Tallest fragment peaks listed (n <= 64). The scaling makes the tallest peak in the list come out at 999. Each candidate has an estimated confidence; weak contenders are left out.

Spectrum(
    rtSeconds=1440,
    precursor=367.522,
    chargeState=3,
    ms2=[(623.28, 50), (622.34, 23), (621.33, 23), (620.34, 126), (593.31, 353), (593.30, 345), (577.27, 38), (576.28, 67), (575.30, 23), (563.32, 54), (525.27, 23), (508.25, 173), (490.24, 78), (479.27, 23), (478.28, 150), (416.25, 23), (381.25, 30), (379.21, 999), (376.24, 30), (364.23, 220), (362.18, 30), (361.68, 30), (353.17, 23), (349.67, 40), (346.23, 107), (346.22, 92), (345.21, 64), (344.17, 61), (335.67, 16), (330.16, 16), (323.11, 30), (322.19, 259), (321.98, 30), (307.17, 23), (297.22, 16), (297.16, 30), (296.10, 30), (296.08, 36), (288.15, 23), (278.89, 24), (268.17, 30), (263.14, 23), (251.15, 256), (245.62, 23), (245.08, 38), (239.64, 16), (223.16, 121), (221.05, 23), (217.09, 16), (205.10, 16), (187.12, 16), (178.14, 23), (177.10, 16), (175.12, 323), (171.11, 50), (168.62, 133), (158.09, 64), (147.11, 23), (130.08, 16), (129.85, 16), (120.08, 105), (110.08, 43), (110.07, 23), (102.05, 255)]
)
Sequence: HLINDEGFR
Est. probability: 99%
Lower-ranked matches: none close
Elemental formula: C48H73N15O15
Calculated mass: 1099.5411 Da
Intensity explained: 70%
Residues the ladder does not order: H1-L2
Annotated peaks: y(1) (175.12), y(2) (322.19), y(3) (379.21), y(4) (508.25), y(5) (623.28), b(2) (251.15), b(3) (364.23), b(4) (478.28), b(4)++ (239.64), b(5) (593.31), b(5)++ (297.16), b(6)++ (361.68), y(1)-NH3 (158.09), y(3)-NH3 (362.18), y(4)-H2O (490.24), y(4)-H2O++ (245.62), b(3)-H2O (346.22), b(5)-H2O (575.30), b(5)-NH3 (576.28), b(5)-H2O++ (288.15), b(6)-NH3++ (353.17), a(1) (110.08), a(2) (223.16), int. GF-CO (177.10), int. GF (205.10), int. DE (245.08), E immonium (102.05), F immonium (120.08)

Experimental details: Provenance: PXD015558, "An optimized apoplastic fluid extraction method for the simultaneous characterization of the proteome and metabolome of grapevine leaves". The sample derives from Vitis vinifera. Sample conditions: material: leaf apoplastic fluid; extract: apoplastic proteins, methanol/ammonium acetate precipitated, in-gel trypsin digest. The digesting enzyme was trypsin. Spectra were acquired on TripleTOF 6600.